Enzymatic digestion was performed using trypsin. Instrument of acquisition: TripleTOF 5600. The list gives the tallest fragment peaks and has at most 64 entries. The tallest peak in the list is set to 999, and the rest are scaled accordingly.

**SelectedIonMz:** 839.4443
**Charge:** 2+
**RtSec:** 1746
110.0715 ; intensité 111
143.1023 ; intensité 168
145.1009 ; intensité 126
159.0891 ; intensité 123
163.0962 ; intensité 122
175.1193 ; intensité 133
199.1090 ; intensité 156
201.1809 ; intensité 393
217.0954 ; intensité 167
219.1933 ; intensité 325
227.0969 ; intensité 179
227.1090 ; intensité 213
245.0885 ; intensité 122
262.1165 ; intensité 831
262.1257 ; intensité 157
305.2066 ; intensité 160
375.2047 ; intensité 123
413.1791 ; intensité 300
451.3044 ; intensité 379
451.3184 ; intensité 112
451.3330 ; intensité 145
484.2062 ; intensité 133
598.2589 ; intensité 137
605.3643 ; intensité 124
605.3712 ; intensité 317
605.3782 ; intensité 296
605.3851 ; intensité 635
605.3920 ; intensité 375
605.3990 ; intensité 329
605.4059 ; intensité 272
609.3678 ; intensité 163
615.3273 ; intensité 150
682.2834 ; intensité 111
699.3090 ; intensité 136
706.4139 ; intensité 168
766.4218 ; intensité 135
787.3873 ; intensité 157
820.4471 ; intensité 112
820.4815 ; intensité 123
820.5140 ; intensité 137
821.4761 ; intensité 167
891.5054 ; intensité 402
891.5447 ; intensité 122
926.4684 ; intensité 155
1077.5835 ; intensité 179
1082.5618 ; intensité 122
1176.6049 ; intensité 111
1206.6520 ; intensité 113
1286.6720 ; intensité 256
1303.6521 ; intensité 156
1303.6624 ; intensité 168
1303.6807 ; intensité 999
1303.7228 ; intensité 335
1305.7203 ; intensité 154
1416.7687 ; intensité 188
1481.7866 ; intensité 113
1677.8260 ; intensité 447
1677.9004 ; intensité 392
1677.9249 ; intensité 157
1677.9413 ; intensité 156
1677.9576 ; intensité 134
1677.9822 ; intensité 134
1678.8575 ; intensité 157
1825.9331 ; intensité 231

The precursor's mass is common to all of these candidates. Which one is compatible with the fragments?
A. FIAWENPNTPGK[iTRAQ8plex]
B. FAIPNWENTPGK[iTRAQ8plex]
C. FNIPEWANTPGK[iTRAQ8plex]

FNIPEWANTPGK[iTRAQ8plex], labeled C. Matched fragment ions of the b and y series: 3 for A, 3 for B and 11 for C.

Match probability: 0.99
Fragment assignments: 451.3184: y1, 605.3920: y3, 820.4815: y5, 891.5054: y6, 1077.5835: y7, 1206.6520: y8, 1303.6807: y9, 1416.7687: y10, 262.1165: b2, 375.2047: b3, 787.3873: b6, 1286.6720: y9-NH3, 245.0885: b2-NH3, 413.1791: PEW internal, 598.2589: PEWAN internal, 699.3090: PEWANT internal, 159.0891: imm. W